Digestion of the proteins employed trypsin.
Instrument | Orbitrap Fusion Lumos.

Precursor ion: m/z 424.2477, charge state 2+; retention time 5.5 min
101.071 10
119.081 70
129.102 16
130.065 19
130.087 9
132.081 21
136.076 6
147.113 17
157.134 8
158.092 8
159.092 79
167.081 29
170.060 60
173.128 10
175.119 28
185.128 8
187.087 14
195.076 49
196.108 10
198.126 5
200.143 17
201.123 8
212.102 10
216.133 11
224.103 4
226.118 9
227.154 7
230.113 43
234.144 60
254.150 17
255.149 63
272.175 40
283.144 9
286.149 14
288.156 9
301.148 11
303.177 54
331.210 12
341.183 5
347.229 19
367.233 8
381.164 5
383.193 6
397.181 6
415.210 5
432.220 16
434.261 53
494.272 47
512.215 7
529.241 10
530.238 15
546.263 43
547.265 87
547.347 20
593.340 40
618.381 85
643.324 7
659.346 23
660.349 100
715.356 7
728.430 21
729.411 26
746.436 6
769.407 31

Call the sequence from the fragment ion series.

The 2+ precursor at m/z 424.2477 corresponds to a neutral mass of 846.481 Da.

y series, read from the C-terminus, beginning at water plus a proton (19.018):
y1 147.113: +128.095 = K
y2 234.144: +87.031 = S
y3 347.229: +113.085 = L/I
y4 434.261: +87.032 = S
y5 547.347: +113.086 = L/I
y6 618.381: +71.034 = A
y7 746.436: +128.055 = Q
Going from the last y ion to the whole peptide (MH+): 101.05 = T

b series, N-terminal residue first, counted from a proton (1.007):
b2 230.113: +229.106 = perhaps Q + T (order unknown)
b3 301.148: +71.035 = A

TQAISISK, calculated mass 846.481 Da, is the peptide that was matched. Caveat: nothing in these steps tells L from I.

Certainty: confident, 99%
Peak annotations:
- 101.071: Q immonium
- 129.102: y1-H2O
- 130.087: y1-NH3
- 147.113: y1
- 212.102: b2-H2O
- 216.133: y2-H2O
- 230.113: b2
- 234.144: y2
- 283.144: b3-H2O
- 288.156: SIS internal
- 301.148: b3
- 347.229: y3
- 434.261: y4
- 547.347: y5
- 618.381: y6
- 728.430: y7-H2O
- 729.411: y7-NH3
- 746.436: y7